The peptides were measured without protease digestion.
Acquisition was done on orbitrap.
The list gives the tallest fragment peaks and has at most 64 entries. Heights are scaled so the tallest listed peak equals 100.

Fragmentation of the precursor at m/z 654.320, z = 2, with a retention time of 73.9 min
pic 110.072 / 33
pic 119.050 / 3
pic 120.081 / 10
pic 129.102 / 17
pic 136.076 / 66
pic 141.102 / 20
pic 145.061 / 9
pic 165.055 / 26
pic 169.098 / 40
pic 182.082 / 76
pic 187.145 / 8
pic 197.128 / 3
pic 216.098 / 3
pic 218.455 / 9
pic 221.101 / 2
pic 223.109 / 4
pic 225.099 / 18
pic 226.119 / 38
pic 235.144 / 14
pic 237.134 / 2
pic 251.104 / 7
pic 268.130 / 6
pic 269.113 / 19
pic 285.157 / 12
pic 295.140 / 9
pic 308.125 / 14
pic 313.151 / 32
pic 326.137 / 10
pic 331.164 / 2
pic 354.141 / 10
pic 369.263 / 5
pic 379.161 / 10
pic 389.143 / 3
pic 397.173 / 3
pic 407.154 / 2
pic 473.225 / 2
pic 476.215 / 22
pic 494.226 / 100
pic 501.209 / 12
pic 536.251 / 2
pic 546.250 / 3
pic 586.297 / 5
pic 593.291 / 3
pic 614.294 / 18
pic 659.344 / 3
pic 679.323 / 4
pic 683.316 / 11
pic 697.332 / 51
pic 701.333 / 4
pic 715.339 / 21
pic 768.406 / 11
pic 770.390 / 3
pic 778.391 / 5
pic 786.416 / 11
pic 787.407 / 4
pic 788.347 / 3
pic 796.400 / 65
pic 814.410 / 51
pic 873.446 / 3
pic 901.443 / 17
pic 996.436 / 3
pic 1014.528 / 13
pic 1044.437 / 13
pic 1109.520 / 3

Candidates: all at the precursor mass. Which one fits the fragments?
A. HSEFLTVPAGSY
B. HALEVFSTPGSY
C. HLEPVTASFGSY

A; HSEFLTVPAGSY. Matched b and y fragment ions: 12 for A, 3 for B and 3 for C.

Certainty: 99%
Ion assignments: 182.082 y1, 269.113 y2, 326.137 y3, 397.173 y4, 494.226 y5, 593.291 y6, 225.099 b2, 354.141 b3, 501.209 b4, 614.294 b5, 715.339 b6, 814.410 b7, 251.104 y2-H2O, 308.125 y3-H2O, 379.161 y4-H2O, 476.215 y5-H2O, 697.332 b6-H2O, 796.400 b7-H2O, 586.297 a5, 786.416 a7, 141.102 int PA-CO, 145.061 int GS, 169.098 int PA, 197.128 int VP, 216.098 int AGS, 226.119 int PAG, 313.151 int PAGS, 110.072 immonium H, 120.081 immonium F, 136.076 immonium Y